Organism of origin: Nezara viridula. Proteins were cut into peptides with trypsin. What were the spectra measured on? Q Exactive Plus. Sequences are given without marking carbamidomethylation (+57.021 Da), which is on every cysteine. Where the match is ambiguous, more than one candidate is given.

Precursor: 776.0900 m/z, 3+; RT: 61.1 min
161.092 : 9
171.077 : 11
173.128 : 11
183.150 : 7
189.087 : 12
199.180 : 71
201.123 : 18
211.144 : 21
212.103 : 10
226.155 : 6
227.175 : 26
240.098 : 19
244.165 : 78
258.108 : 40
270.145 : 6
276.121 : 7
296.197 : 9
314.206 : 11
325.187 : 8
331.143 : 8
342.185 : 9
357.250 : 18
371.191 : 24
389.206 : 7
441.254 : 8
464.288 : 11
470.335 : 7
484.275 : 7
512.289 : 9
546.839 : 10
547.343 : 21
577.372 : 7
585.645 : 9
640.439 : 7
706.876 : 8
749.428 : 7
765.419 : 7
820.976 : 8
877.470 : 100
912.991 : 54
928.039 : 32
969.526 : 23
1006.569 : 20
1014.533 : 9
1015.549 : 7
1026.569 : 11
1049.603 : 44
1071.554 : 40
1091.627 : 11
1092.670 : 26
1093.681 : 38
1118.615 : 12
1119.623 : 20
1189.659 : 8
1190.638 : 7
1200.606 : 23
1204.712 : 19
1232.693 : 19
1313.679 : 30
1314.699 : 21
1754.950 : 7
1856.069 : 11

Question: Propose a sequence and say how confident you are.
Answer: TSSLLAPIMVLEGHQGDIFGLK (confident, 99%)

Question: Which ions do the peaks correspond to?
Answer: 464.288: y4, 577.372: y5, 749.428: y7, 877.470: y8, 1014.533: y9, 1071.554: y10, 1200.606: y11, 1313.679: y12, 706.876: y13^2, 912.991: y17^2, 969.526: y18^2, 189.087: b2, 276.121: b3, 389.206: b4, 171.077: b2-H2O, 258.108: b3-H2O, 371.191: b4-H2O, 484.275: b5-H2O, 161.092: a2, 296.197: SLL-H2O internal, 314.206: SLL internal, 342.185: PIM internal, 441.254: PIMV internal

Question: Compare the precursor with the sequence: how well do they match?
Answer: Computed m/z 776.0874, giving +3.4 ppm error.

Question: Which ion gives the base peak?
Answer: That peak, m/z 877.470, is y8: the last 8 residues (QGDIFGLK), charge 1+.

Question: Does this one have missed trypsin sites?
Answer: None.

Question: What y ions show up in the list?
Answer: y4, y5, y7, y8, y9, y10, y11, y12, y13, y17 and y18.